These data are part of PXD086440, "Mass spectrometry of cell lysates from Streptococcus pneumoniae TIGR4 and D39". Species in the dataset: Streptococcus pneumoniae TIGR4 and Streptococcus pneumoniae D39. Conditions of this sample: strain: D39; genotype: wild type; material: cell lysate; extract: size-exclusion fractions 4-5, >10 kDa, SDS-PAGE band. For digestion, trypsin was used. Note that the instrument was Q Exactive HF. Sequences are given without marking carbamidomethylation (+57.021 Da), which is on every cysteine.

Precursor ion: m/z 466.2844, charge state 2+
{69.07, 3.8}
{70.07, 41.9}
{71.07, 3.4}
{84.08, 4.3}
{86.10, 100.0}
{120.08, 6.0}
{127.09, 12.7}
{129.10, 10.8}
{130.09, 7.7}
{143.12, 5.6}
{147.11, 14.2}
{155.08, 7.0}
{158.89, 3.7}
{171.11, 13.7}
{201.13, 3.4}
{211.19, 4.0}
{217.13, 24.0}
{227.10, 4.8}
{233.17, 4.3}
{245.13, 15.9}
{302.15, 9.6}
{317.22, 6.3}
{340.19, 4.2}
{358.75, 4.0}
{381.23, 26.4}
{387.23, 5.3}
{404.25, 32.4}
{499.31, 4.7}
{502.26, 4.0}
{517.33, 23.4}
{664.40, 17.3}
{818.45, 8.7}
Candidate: IGPFISGLK
Est. probability: 99%
Monoisotopic mass: 930.5539 Da | Error: +0.4 ppm | Matched intensity: 88% | Cleavages seen: 6 of 8 | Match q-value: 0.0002 | Taxon: Streptococcus pneumoniae | Observed mass: 930.554 Da
Fragment matches:
  70.07 Imm-P
  71.07 Imm-P iso1
  84.08 Imm-K-NH3
  86.10 Imm-L/I
  120.08 Imm-F
  127.09 int GP-CO
  129.10 y1-H2O
  130.09 y1-NH3
  143.12 a2
  147.11 y1
  155.08 int GP
  171.11 b2
  217.13 int PF-CO
  245.13 int PF
  302.15 int GPF
  317.22 y3
  381.23 y7++
  404.25 y4
  502.26 int PFISG
  517.33 y5
  664.40 y6